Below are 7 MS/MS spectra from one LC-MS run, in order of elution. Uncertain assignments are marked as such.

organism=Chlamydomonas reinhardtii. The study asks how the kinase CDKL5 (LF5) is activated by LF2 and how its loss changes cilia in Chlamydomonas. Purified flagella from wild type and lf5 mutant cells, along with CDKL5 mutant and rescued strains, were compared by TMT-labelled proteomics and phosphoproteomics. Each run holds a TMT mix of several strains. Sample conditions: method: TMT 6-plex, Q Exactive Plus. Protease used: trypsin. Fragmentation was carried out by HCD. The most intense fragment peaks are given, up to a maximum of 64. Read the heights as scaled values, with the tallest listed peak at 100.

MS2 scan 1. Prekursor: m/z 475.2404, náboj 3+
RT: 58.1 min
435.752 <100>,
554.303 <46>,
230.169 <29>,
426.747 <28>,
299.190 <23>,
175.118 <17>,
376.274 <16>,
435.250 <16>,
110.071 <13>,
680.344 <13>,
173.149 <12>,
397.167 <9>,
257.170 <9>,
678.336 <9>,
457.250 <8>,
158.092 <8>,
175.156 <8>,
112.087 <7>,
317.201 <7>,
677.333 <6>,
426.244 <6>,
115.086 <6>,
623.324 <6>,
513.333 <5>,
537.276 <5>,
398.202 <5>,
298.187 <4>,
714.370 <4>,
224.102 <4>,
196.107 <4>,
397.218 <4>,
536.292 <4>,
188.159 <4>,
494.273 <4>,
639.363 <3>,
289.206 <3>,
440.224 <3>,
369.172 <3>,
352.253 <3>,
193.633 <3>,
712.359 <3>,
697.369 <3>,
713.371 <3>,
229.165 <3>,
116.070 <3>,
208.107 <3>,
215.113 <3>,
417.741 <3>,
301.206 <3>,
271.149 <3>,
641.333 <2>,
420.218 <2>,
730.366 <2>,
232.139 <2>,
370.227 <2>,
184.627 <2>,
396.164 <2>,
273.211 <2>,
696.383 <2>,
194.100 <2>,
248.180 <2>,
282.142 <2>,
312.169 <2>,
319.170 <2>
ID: (+229.16)-AS(+79.97)GGGGGGTHK(+229.16) 60% / (+229.16)-ASGGGGGGT(+79.97)HK(+229.16) 25%
From protein: Uridine kinase (CHLRE_13g573800v5, A0A2K3CZU9)
Observed mass: 1422.699 Da
Peaks accounted for, taking the likeliest candidate:
mz,ion
110.07,imm(H)
230.17,intact tag
257.17,y2++
273.21,a1
301.21,b1
370.23,b2-H3PO4
376.27,y1
513.33,y2
712.36,b8-H3PO4

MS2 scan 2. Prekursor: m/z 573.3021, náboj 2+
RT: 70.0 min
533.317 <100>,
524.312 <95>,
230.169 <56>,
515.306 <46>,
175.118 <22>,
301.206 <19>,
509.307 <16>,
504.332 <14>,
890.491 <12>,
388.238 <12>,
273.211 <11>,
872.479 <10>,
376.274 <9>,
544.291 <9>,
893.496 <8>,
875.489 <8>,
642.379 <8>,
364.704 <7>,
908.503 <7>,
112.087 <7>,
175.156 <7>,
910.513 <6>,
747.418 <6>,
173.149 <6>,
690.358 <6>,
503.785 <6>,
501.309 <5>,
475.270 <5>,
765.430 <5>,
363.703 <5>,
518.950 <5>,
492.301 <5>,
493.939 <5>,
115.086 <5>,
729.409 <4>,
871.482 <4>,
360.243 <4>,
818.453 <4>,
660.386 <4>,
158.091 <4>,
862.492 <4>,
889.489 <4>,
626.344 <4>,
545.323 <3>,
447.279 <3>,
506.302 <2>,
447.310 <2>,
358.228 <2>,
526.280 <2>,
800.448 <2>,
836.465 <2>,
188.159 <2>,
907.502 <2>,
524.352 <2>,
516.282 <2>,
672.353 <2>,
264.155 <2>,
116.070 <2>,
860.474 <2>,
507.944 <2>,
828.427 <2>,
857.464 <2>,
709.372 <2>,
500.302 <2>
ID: (+229.16)-ASSS(+79.97)GAK(+229.16) 95%
Modifications: a TMT 6/10/11-plex tag on the N-terminus, phosphorylation on S4 and a TMT 6/10/11-plex tag on K7
Observed mass: 1144.590 Da
Stretches of unproven order: none
Peaks accounted for:
mz,ion
230.17,intact tag
273.21,a1
301.21,b1
360.24,a2
376.27,y1
388.24,b2
447.28,a3
447.31,y2
475.27,b3
504.33,y3
524.31,parent-H3PO4++
544.29,b4-H3PO4
660.39,y5-H3PO4
672.35,b6-H3PO4
747.42,y6-H3PO4

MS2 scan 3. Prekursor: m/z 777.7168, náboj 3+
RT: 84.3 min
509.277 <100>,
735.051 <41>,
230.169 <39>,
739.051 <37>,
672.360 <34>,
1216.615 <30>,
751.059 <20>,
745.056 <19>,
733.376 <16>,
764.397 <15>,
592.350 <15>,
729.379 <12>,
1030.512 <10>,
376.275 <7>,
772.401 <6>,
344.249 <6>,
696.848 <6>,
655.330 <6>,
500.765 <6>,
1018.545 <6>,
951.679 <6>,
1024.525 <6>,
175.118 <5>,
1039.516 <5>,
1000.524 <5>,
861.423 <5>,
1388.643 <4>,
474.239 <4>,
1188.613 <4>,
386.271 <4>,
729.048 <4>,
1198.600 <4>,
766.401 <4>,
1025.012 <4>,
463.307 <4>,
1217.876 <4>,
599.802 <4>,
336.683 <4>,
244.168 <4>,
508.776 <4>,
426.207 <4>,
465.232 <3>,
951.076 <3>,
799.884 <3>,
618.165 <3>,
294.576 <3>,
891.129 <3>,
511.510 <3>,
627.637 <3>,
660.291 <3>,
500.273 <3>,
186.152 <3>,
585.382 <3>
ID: (+229.16)-RGGGDSTSVST(+79.97)PRGDESK(+229.16) 45% / (+229.16)-RGGGDS(+79.97)TSVSTPRGDESK(+229.16) 20% / (+229.16)-RGGGDSTS(+79.97)VSTPRGDESK(+229.16) 10% / (+229.16)-RGGGDST(+79.97)SVSTPRGDESK(+229.16) 10% / something unlisted 15%
From protein: 5'-nucleotidase (CHLRE_03g180600v5, A0A2K3DXR8)
Observed mass: 2330.129 Da
Peaks accounted for, taking the likeliest candidate:
mz,ion
230.17,intact tag
336.68,b5++
376.28,y1
386.27,b1
426.21,internal-PRGD
463.31,y2
465.23,b8-H2O++
474.24,b8++
500.27,y7-H2O++
500.77,y7-NH3++
509.28,y7++
592.35,y3
655.33,b5-NH3
672.36,b5
745.06,parent-H3PO4+++
764.40,y5
1000.52,y7-NH3
1216.62,b11-H3PO4

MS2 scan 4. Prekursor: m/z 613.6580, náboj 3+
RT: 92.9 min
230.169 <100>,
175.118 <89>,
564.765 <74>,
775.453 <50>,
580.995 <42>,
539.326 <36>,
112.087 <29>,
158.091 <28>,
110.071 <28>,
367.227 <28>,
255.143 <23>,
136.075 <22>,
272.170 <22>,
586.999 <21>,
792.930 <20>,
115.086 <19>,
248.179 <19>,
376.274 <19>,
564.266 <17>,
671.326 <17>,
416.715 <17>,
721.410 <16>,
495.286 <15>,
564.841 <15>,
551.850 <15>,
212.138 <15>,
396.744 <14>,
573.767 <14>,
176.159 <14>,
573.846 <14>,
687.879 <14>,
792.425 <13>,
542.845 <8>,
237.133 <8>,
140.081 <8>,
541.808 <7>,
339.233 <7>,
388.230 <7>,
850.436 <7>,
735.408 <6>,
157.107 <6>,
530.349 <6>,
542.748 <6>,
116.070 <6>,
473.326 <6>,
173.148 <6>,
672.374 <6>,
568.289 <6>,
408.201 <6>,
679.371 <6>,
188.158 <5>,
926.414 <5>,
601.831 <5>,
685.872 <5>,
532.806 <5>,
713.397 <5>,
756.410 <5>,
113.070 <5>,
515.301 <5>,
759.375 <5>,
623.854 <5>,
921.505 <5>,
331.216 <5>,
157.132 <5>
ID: (+229.16)-HQQS(+79.97)GTVPRPAVPR 70% / (+229.16)-HQQSGT(+79.97)VPRPAVPR 30%
Observed mass: 1837.952 Da
Peaks accounted for, taking the likeliest candidate:
mz,ion
110.07,imm(H)
112.09,imm(R-NH3)
157.11,y1-H2O
158.09,y1-NH3
175.12,y1
230.17,intact tag
255.14,y2-NH3
272.17,y2
339.23,a1
367.23,b1
388.23,y7-NH3++
396.74,y7++
495.29,b2
539.33,y5
581.00,parent-H3PO4+++
601.83,b9-H3PO4++
623.85,y12-H3PO4++
685.87,b11-H3PO4++
687.88,y13-H3PO4++
735.41,b12-H3PO4++
775.45,y7-NH3
850.44,b6-H3PO4

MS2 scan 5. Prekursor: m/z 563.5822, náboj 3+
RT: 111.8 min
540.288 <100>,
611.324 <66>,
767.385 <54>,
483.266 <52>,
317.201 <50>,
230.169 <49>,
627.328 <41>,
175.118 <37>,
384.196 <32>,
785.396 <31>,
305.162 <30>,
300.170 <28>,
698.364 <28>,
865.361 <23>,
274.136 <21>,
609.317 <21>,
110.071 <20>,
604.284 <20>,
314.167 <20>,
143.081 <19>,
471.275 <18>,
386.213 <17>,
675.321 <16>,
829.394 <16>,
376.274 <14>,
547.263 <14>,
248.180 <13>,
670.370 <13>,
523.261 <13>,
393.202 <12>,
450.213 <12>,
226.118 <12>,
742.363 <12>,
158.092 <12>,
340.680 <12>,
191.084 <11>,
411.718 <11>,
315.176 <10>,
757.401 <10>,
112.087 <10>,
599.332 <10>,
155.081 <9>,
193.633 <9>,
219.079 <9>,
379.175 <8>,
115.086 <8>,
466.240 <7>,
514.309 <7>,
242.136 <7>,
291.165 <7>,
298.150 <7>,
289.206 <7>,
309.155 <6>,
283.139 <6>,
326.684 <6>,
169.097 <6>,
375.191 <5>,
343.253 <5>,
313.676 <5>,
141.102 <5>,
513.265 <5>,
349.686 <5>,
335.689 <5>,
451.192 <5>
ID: (+229.16)-SPGS(+79.97)SASMAGPAGM(+15.99)R 75% / (+229.16)-SPGSS(+79.97)ASMAGPAGM(+15.99)R 25%
From protein: Flagellar associated protein (CHLRE_09g387689v5, A0A2K3DDV4)
Observed mass: 1687.725 Da
Peaks accounted for, taking the likeliest candidate:
mz,ion
112.09,imm(R-NH3)
158.09,y1-NH3
175.12,y1
226.12,internal-AGP
230.17,intact tag
242.14,y5-CH4SO++
274.14,y5++
283.14,internal-GPAG
289.21,a1
315.18,y3-CH4SO
317.20,b1
379.18,y3
386.21,y4-CH4SO
450.21,y4
471.28,b3
483.27,y5-CH4SO
540.29,y6-CH4SO
547.26,y5
604.28,y6
611.32,y7-CH4SO
627.33,b5-H3PO4
675.32,y7
698.36,b6-H3PO4
742.36,y8-CH4SO
785.40,b7-H3PO4
829.39,y9-CH4SO
865.36,b7-H2O

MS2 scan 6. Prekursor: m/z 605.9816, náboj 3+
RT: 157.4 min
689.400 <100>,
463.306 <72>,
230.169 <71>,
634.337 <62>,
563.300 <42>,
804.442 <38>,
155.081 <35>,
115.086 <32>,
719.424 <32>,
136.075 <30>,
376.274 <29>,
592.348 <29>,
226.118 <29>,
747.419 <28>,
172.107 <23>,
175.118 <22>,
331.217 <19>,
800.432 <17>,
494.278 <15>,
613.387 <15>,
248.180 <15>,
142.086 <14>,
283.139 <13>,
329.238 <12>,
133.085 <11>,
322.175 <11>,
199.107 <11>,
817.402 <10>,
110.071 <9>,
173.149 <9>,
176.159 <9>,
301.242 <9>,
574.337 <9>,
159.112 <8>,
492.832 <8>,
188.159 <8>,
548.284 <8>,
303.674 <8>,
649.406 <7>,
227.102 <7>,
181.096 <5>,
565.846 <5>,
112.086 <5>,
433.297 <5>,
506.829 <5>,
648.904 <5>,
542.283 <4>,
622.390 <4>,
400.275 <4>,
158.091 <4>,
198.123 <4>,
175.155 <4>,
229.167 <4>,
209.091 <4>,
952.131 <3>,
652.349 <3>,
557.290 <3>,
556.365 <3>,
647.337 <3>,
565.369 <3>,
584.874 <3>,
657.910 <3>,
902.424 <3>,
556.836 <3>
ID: (+229.16)-TYS(+79.97)AIGPQPESK(+229.16) 99%
Modifications: a TMT 6/10/11-plex tag on the N-terminus, phosphorylation on S3 and a TMT 6/10/11-plex tag on K12
From protein: Uncharacterized protein (CHLRE_06g261900v5, A8HXB8)
Observed mass: 1814.923 Da
Stretches of unproven order: S3-G6, P7-Q8
Peaks accounted for:
mz,ion
136.08,imm(Y)
155.08,internal-GP
198.12,internal-PQ-CO
199.11,internal-PE-CO
209.09,internal-PE-H2O
226.12,internal-PQ
227.10,internal-PE
230.17,intact tag
283.14,internal-GPQ
331.22,b1
376.27,y1
463.31,y2
494.28,b2
563.30,b3-H3PO4
574.34,y3-H2O
592.35,y3
634.34,b4-H3PO4
689.40,y4
747.42,b5-H3PO4
800.43,y5-NH3
804.44,b6-H3PO4
902.42,b6

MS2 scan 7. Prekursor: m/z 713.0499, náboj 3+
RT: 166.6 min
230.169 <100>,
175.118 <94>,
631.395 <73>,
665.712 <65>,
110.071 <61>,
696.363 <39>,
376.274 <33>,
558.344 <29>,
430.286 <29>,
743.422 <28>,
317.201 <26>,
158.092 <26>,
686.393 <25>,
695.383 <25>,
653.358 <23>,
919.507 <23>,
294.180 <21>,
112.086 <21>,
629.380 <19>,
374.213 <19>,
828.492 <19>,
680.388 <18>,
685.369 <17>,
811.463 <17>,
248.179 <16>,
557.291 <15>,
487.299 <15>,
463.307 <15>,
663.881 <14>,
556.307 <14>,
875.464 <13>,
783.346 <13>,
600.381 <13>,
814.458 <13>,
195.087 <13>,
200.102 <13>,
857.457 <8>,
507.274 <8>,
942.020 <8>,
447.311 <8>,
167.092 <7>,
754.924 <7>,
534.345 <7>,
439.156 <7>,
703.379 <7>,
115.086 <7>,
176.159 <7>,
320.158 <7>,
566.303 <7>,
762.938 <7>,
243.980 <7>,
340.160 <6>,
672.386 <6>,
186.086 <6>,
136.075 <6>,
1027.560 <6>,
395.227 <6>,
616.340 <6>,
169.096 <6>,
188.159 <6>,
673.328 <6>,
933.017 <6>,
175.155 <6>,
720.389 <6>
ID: (+229.16)-SLQANAGT(+79.97)TRDLLIAQR 60% / (+229.16)-SLQANAGTT(+79.97)RDLLIAQR 40%
From protein: Uncharacterized protein (CHLRE_10g428650v5, A0A2K3D9N8)
Observed mass: 2136.128 Da
Peaks accounted for, taking the likeliest candidate:
mz,ion
112.09,imm(R-NH3)
158.09,y1-NH3
175.12,y1
230.17,intact tag
317.20,b1
374.21,y3
430.29,b2
487.30,y4
558.34,b3
600.38,y5
629.38,b4
680.39,parent-H3PO4+++
720.39,b12-H3PO4++
743.42,b5
811.46,y7-NH3
814.46,b6
828.49,y7
933.02,b16-H3PO4++